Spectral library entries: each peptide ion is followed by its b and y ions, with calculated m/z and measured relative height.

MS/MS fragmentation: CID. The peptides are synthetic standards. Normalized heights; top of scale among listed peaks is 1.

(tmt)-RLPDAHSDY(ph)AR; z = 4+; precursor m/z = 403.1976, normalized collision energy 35
175.12	0.14 y1
193.64	0.04 b1^2
246.16	0.06 y2
250.18	0.02 b2^2
302.61	0.01 y4^2
307.18	0.26 b6^3
336.19	0.10 b7^3
338.79	0.01 y8^3
346.13	0.28 y5^2
356.22	1.00 b4^2
371.14	0.05 y9^3
374.53	0.40 b8^3
386.27	0.13 b1
391.74	0.17 b5^2
414.66	0.03 y6^2
450.17	0.38 y7^2
455.54	0.14 b9^3
460.27	0.73 b6^2
479.22	0.20 b10^3
489.19	0.24 y3
499.36	0.04 b2
503.79	0.05 b7^2
507.69	0.02 y8^2
556.21	0.05 y9^2
561.30	0.02 b8^2
604.21	0.13 y4
612.76	0.01 y10^2
682.81	0.01 b9^2
691.24	0.13 y5
782.47	0.01 b5

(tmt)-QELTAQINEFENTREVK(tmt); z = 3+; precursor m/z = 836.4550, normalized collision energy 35
358.23	0.21 b1
376.28	0.33 y1
380.75	0.02 y4^2
431.27	0.09 y5^2
475.34	0.26 y2
487.27	0.61 b2
488.29	0.51 y6^2
552.81	0.04 y7^2
600.36	0.40 b3
604.39	0.30 y3
626.35	1.00 y8^2
690.87	0.11 y9^2
701.40	0.37 b4
747.89	0.28 y10^2
760.49	0.11 y4
772.44	0.33 b5
804.43	0.56 y11^2
861.54	0.07 y5
868.46	0.26 y12^2
900.50	0.44 b6
903.98	0.33 y13^2
952.49	0.21 b14^2
954.50	0.86 y14^2
975.58	0.09 y6
1011.05	0.47 y15^2
1013.58	0.28 b7
1017.01	0.19 b15^2
1066.54	0.54 b16^2
1075.57	0.53 y16^2
1104.62	0.05 y7
1127.63	0.12 b8
1251.69	0.09 y8
1256.67	0.30 b9
1380.73	0.04 y9
1403.74	0.05 b10
1494.78	0.09 y10
1532.78	0.12 b11
1607.86	0.04 y11
1646.82	0.04 b12

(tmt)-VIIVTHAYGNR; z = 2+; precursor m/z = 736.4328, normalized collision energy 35
289.16	0.09 y2
329.24	0.67 b1
346.18	0.05 y3
359.17	0.04 y6^2
442.32	0.66 b2
446.79	0.11 b6^2
459.23	0.04 y8^2
482.31	0.20 b7^2
509.25	0.12 y4
515.78	0.13 y9^2
555.41	0.58 b3
563.84	0.19 b8^2
572.32	0.05 y10^2
580.28	0.21 y5
592.36	0.11 b9^2
649.38	0.19 b10^2
654.48	0.43 b4
717.34	0.41 y6
755.52	0.30 b5
818.39	0.57 y7
892.58	0.12 b6
917.46	0.62 y8
963.62	0.18 b7
1030.54	0.77 y9
1126.68	0.10 b8
1143.63	1.00 y10
1183.70	0.03 b9
1297.75	0.09 b10

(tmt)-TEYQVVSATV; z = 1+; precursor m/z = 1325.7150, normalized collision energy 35
460.26	0.05 b2
623.32	0.08 b3
751.38	0.36 b4
850.45	0.63 b5
949.52	0.80 b6
1036.55	0.35 b7
1107.59	0.35 b8
1208.64	1.00 b9

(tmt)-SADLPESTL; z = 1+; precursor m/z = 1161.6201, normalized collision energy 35
388.24	0.05 b2
503.27	1.00 b3
546.28	0.05 y5
616.35	0.67 b4
659.36	0.04 y6
713.40	0.04 b5
842.45	0.29 b6
929.48	0.19 b7
1030.53	0.17 b8

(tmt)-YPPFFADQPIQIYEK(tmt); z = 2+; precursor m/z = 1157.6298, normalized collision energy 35
376.28	0.07 y1
393.23	0.07 b1
505.32	0.02 y2
560.33	0.03 y7^2
587.34	0.01 b3
668.38	0.09 y3
734.41	0.02 b4
781.47	0.04 y4
881.48	0.03 b5
909.52	0.03 y5
912.99	0.01 y13^2
952.51	0.04 b6
961.52	1.00 y14^2
1022.61	0.09 y6
1067.54	0.23 b7
1119.66	0.21 y7
1195.60	0.06 b8
1247.72	0.17 y8
1362.75	0.06 y9
1405.74	0.03 b10
1433.78	0.04 y10
1533.79	0.01 b11
1580.85	0.04 y11
1646.88	0.03 b12
1727.92	0.01 y12
1824.97	0.03 y13
1922.03	0.12 y14
1938.98	0.02 b14

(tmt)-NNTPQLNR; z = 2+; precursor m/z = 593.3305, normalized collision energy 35
175.12	0.19 y1
289.16	0.06 y2
344.21	0.25 b1
402.25	0.11 y3
421.73	0.06 y7^2
458.26	0.44 b2
530.30	0.11 y4
559.30	1.00 b3
627.36	0.56 y5
656.36	0.03 b4
728.40	0.22 y6
784.42	0.61 b5
842.45	0.31 y7
897.50	0.42 b6
1011.54	0.61 b7

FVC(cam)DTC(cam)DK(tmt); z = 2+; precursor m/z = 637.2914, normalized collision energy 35
247.14	0.05 b2
376.28	0.18 y1
376.69	0.05 y4^2
407.17	0.11 b3
491.30	0.16 y2
514.22	1.00 y6^2
522.20	0.07 b4
563.76	0.06 y7^2
623.25	0.13 b5
651.33	0.27 y3
752.38	0.19 y4
783.28	0.06 b6
867.41	0.25 y5
898.31	0.06 b7
1027.44	0.21 y6

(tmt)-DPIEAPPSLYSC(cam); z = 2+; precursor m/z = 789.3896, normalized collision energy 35
266.08	0.03 y2
345.20	0.06 b1
429.14	0.05 y3
542.23	0.02 y4
555.33	0.06 b3
629.26	0.02 y5
684.38	0.17 b4
726.31	0.04 y6
755.41	1.00 b5
823.37	0.89 y7
852.47	0.02 b6
894.40	0.19 y8
949.52	0.01 b7
1023.45	0.07 y9
1036.55	0.04 b8
1149.64	0.15 b9
1233.58	0.03 y11
1312.70	0.11 b10
1399.73	0.03 b11